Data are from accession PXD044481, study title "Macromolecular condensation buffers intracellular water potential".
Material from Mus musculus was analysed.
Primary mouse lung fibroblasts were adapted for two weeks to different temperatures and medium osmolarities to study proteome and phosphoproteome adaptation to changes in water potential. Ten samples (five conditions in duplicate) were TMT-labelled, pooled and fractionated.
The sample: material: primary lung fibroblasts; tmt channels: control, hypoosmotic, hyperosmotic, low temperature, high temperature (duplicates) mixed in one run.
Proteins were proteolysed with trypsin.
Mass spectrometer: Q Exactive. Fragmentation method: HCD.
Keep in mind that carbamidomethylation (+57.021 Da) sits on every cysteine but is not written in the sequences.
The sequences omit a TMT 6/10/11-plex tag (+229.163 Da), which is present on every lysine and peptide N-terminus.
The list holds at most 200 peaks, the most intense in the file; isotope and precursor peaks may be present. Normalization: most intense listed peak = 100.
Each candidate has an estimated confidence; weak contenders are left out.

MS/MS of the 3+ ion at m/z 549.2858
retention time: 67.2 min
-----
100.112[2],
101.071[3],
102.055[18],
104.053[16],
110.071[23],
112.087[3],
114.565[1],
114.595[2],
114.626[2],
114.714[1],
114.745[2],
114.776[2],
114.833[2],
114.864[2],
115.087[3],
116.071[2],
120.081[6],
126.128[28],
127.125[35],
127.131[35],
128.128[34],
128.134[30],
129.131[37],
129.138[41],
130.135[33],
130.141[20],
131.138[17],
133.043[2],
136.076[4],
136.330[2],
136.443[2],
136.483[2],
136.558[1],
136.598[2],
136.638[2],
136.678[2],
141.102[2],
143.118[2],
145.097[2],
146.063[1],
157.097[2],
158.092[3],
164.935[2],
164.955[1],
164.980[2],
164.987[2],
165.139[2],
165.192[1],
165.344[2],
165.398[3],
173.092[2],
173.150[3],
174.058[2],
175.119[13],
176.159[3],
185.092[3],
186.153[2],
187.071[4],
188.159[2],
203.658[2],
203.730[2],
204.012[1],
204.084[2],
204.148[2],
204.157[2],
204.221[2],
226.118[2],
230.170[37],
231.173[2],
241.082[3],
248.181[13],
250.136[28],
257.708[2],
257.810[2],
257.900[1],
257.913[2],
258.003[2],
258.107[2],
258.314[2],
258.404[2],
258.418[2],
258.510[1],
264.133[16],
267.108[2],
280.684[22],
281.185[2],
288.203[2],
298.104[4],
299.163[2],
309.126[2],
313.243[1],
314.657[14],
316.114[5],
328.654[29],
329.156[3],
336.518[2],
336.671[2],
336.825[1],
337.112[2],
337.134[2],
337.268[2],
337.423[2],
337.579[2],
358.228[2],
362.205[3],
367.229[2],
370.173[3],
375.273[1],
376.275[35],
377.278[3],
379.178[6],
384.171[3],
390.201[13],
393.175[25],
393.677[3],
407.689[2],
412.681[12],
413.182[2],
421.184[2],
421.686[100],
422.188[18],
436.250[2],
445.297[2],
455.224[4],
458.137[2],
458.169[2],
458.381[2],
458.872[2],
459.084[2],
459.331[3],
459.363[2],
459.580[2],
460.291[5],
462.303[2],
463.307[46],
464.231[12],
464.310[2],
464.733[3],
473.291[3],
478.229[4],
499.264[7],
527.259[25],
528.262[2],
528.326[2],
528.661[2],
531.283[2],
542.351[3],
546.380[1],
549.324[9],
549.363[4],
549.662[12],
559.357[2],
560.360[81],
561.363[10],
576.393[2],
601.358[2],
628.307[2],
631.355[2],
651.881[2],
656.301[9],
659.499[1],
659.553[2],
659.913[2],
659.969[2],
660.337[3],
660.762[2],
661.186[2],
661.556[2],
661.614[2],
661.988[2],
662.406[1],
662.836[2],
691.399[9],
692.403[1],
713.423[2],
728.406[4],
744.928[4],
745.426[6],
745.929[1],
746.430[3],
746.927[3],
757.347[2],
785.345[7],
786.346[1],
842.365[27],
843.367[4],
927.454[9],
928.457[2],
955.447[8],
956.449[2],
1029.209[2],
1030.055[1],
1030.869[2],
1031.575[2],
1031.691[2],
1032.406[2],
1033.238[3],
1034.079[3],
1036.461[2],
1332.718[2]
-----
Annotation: 376.275 = y1 +K, 463.307 = y2 +S, 560.360 = y3 +P, 280.684 = y3^2, 691.399 = y4 +M, 390.201 = b1 +C, 527.259 = b2 +H, 264.133 = b2^2, 656.301 = b3 +E, 328.654 = b3^2, 785.345 = b4 +E, 393.175 = b4^2, 842.365 = b5 +G, 421.686 = b5^2, 955.447 = b6 +L, 478.229 = b6^2, 445.297 = y2-H2O, 542.351 = y3-H2O, 384.171 = b4-H2O^2, 412.681 = b5-H2O^2, 362.205 = a1, 499.264 = a2, 628.307 = a3, 757.347 = a4, 927.454 = a6, 157.097 = PS-CO internal, 185.092 = PS internal, 187.071 = EG internal, 267.108 = HE internal, 298.104 = EEG-H2O internal, 316.114 = EEG internal, 102.055 = imm. E, 104.053 = imm. M, 110.071 = imm. H, 133.043 = imm. C(cam), 230.170 = whole tag, 126.128 = reporter, 127.125 = reporter, 127.131 = reporter, 128.128 = reporter, 128.134 = reporter, 129.131 = reporter, 129.138 = reporter, 130.135 = reporter, 130.141 = reporter, 131.138 = reporter, 231.173 = whole tag M+1, 281.185 = y3^2 M+1, 329.156 = b3^2 M+1, 377.278 = y1 M+1, 393.677 = b4^2 M+1, 413.182 = b5-H2O^2 M+1, 422.188 = b5^2 M+1, 464.310 = y2 M+1, 528.262 = b2 M+1, 561.363 = y3 M+1, 692.403 = y4 M+1, 786.346 = b4 M+1, 843.367 = b5 M+1, 928.457 = a6 M+1, 956.449 = b6 M+1
Rank 1: CHEEGLMPSK (confident)
Chemical formula: C64[13C]8H118N16[15N]2O21S2 | Calculated monoisotopic mass: 1644.8369 Da | Precursor mass error: -0.8 ppm | Matched intensity: 72% | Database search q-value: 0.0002 | Protein match: Laminin subunit beta-2 (Lamb2, Q61292) | Protein positions: 750-759 | Taxon: Mus musculus | Observed mass: 1644.836 Da | Residues the ladder does not order: none